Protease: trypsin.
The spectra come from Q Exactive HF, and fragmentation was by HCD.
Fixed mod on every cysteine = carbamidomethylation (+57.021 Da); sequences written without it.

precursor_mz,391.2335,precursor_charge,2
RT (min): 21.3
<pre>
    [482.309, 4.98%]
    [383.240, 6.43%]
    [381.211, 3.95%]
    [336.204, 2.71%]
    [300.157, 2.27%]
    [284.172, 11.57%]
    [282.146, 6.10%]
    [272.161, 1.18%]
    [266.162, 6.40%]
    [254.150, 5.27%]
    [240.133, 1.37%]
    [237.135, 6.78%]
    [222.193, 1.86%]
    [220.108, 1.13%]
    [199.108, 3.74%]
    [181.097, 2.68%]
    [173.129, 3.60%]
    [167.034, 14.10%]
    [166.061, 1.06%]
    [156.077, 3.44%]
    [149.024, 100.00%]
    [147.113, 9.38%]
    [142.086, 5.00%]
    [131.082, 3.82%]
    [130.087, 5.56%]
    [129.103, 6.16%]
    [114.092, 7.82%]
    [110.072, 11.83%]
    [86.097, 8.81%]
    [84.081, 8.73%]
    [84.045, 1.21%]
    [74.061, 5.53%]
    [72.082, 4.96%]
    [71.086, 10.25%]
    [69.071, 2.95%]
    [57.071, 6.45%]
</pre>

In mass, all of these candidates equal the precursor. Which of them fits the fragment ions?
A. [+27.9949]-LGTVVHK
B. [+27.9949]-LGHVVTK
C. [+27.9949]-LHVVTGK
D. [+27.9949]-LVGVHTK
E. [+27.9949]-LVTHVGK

[+27.9949]-LGTVVHK, choice A. Ion matches (b and y): 7 for A, 3 for B, 2 for C, 2 for D and 3 for E.

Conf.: probable
Interpreted peaks: y1 at 147.113, y2 at 284.172, y3 at 383.240, y4 at 482.309, b1 at 142.086, b2 at 199.108, b3 at 300.157, y1-H2O at 129.103, y1-NH3 at 130.087, y2-H2O at 266.162, b2-H2O at 181.097, b3-H2O at 282.146, b4-H2O at 381.211, a1 at 114.092, a3 at 272.161, int VVH at 336.204, imm(V) at 72.082, imm(T) at 74.061, imm(K-NH3) at 84.081, imm(L/I) at 86.097, imm(H) at 110.072